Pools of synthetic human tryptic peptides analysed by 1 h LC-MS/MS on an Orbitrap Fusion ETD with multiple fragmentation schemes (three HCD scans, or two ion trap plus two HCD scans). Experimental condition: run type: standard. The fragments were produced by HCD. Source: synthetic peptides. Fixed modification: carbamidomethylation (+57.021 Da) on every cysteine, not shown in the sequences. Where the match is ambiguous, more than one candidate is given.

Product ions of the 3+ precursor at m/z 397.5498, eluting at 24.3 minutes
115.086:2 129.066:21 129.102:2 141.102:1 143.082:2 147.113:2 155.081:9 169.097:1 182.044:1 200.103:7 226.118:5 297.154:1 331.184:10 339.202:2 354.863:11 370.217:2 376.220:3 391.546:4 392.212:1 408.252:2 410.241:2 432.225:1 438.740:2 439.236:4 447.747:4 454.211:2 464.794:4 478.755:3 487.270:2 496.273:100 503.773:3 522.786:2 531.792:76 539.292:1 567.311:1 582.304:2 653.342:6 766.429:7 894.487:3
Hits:
- GAAPQIAKFCK: confident, 99%
Modified residues: only the fixed ones | Theoretical neutral mass: 1189.6278 Da | Precursor mass error: -0.2 ppm | Matched intensity: 88% | Cleavages seen: 9 of 10 | Order taken from the database: F9-C10
Peak labels: {"y1": 147.113, "y3": 454.211, "y4": 582.304, "y5": 653.342, "y6": 766.429, "y7": 894.487, "y7^2+": 447.747, "y8^2+": 496.273, "y8^3+": 331.184, "y9^2+": 531.792, "y9^3+": 354.863, "y10^2+": 567.311, "b2": 129.066, "b3": 200.103, "b4": 297.154, "y1-H2O": 129.102, "y7-NH3^2+": 439.236, "p-H2O^3+": 391.546, "internal AA-CO": 115.086, "internal AP-CO": 141.102, "internal AA": 143.082, "internal AP": 169.097, "internal PQ": 226.118, "internal PQI": 339.202, "internal APQI": 410.241}